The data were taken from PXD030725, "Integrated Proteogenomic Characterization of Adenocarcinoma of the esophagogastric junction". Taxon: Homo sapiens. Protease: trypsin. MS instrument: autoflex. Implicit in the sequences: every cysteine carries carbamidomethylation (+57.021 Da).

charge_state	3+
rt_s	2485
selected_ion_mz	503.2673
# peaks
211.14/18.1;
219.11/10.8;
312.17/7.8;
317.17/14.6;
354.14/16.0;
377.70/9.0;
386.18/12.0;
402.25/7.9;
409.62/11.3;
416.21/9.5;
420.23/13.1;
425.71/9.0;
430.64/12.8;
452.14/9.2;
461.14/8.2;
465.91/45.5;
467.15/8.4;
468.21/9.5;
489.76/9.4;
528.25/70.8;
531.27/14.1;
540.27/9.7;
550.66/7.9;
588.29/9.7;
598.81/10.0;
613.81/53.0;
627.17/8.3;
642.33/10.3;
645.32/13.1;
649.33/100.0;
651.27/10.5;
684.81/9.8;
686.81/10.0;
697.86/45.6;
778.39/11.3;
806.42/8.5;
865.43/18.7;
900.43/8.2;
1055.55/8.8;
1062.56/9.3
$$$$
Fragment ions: b2 211.14, internal AF 219.11, y5-18^2 312.17, internal ESH 354.14, y8^2 489.76, y4 528.25, y9-18^2 531.27, y9^2 540.27, b11^2 598.81, y10^2 613.81, y11^2 649.33, y12^2 697.86, y6 778.39, y7 865.43
Sequence: LPAFTLSHLESHR (almost certain, 99%)
PTMs: none
Molecular formula: C68H106N20O19
Theoretical neutral mass: 1506.7943 Da
Error: -9.4 ppm
Matched intensity: 57%
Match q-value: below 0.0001
Protein match: BOS complex subunit NCLN (NCLN, Q969V3)
Position in protein: 380-392
Protein's organism: Homo sapiens
Observed mass: 1506.780 Da
Residues the ladder does not order: H8-L9, E10-S11, H12-R13